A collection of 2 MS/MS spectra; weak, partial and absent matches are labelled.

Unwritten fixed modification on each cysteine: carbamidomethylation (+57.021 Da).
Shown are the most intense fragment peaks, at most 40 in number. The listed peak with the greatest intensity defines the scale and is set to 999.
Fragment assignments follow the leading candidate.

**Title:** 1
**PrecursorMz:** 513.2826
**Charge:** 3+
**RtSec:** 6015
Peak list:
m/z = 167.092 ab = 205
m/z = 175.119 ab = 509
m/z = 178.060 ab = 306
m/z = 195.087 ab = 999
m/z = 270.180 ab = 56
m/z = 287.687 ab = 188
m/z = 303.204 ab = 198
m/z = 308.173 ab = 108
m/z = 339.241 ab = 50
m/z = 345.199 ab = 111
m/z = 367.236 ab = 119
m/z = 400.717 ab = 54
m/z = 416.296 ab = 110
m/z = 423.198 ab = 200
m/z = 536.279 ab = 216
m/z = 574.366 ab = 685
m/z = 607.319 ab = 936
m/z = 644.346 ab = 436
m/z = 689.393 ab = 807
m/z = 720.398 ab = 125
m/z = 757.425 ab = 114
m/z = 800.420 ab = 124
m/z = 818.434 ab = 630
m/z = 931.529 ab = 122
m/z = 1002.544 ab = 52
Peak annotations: a2 (167.092) | y1 (175.119) | b2 (195.087) | y5++ (287.687) | b3 (308.173) | y6++ (345.199) | y7-H2O++ (400.717) | y3 (416.296) | b4 (423.198) | b5 (536.279) | y5 (574.366) | b6 (607.319) | y6 (689.393) | b7 (720.398) | y7-H2O (800.420) | y7 (818.434)
Candidate peptides:
1) GHLDIALEDGTIKR (confidence 50%)
2) GHLDIALEDGTLKR (confidence 50%)
I/L variants: identical fragment masses.

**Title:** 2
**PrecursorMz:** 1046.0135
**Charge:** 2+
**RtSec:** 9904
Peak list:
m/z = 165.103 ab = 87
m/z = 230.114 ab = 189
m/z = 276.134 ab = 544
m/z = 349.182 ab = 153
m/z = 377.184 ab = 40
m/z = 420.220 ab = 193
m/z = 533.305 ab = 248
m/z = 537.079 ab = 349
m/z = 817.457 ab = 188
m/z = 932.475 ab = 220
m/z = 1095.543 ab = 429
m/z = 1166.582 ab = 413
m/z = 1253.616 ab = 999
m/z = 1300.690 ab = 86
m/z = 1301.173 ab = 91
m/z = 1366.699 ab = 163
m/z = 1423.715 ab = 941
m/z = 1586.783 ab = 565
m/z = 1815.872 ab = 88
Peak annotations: internal QT (230.114) | b2 (276.134) | y3 (349.182) | b3 (377.184) | y4 (420.220) | y5 (533.305) | y8 (817.457) | y9 (932.475) | y10 (1095.543) | y11 (1166.582) | y12 (1253.616) | y13 (1366.699) | y14 (1423.715) | y15 (1586.783) | y17 (1815.872)
Candidate peptides:
1) FQTQYGLSAYDANVLASSR (confidence 99%)
Molecular formula: C92H139N25O31
Monoisotopic mass: 2090.0069 Da
Precursor error: +2.7 ppm
Cleavages seen: 13 of 18

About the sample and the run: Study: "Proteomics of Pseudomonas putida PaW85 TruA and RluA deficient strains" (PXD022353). The biological material was derived from Pseudomonas putida KT2440. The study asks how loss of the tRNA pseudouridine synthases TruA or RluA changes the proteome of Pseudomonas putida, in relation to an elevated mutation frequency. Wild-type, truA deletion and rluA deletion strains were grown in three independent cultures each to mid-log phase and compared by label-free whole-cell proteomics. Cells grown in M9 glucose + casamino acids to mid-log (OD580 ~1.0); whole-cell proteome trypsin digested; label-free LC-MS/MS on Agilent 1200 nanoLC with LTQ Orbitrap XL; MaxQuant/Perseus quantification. Digestion of the proteins employed trypsin. The instrument used was LTQ Orbitrap XL.